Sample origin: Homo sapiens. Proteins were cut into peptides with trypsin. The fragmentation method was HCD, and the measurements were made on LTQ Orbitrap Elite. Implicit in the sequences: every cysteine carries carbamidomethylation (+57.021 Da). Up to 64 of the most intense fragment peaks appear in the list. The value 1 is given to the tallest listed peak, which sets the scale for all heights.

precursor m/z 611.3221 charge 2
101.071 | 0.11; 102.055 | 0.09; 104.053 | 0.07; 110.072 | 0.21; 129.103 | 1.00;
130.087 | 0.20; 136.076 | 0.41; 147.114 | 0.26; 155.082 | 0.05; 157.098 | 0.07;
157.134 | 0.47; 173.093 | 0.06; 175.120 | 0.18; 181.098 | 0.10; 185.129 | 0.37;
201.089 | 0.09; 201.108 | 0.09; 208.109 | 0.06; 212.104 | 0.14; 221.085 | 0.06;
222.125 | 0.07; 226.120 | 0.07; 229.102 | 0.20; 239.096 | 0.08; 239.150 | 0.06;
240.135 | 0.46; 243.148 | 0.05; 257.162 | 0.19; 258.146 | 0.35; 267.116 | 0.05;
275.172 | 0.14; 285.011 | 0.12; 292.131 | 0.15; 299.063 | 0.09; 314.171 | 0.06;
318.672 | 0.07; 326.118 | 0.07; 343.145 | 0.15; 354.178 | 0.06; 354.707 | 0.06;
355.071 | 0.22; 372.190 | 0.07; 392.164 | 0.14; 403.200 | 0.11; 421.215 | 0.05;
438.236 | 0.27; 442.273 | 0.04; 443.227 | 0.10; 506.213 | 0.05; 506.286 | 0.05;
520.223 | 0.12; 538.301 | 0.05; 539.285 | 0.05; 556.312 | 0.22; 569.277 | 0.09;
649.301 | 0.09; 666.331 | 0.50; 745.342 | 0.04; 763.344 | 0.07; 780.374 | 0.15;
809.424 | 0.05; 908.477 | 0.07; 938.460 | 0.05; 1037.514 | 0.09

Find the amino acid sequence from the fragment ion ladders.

For the precursor at m/z 611.3221 in charge state 2+, the neutral mass is 1220.630 Da.

Take water plus a proton (19.018) as the start and read the y series from the C-terminus:
y1 147.114: +128.096 = K
y2 275.172: +128.058 = Q
y3 438.236: +163.064 = Y
y4 569.277: +131.041 = M
y5 666.331: +97.054 = P
y6 780.374: +114.043 = N
y7 908.477: +128.103 = K
y8 1037.514: +129.037 = maybe E
Spacing between the final y ion and MH+: 184.12 = maybe A + L/I; order not shown

The b ladder begins at 1.007 (a proton) and is read from the N-terminus:
b2 185.129: +184.122 = maybe A + L/I; order not shown
b3 314.171: +129.042 = maybe E
b4 442.273: +128.102 = K
b5 556.312: +114.039 = N

What the steps support is <gap 184.122><gap 129.042>KNPMYQK; they leave the rest open.

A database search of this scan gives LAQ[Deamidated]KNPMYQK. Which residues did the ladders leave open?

- LA: calculated 184.121, observed 184.122
- Q[Deamidated]: calculated 129.043, observed 129.042
Calculated mass 1220.622 Da; observed 1220.630 Da.

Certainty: 99%
What each peak is:
101.071  Imm-Q
104.053  Imm-M
129.103  y1-H2O+
130.087  y1-NH3+
136.076  Imm-Y
147.114  y1+
157.134  a2+
173.093  int. AQ[Deamidated]-CO
185.129  b2+
201.089  int. AQ[Deamidated]
201.108  int. PM-CO
212.104  int. NP
229.102  int. PM
243.148  int. KN
257.162  y2-H2O+
258.146  y2-NH3+
275.172  y2+
292.131  int. YQ
314.171  b3+
318.672  b6-NH3++
343.145  int. NPM
372.190  int. Q[Deamidated]KN
392.164  int. PMY
421.215  y3-NH3+
438.236  y3+
442.273  b4+
443.227  int. AQ[Deamidated]KN
506.213  int. NPMY
520.223  int. PMYQ
538.301  b5-H2O+
539.285  b5-NH3+
556.312  b5+
569.277  y4+
649.301  y5-NH3+
666.331  y5+
763.344  y6-NH3+
780.374  y6+
908.477  y7+
1037.514  y8+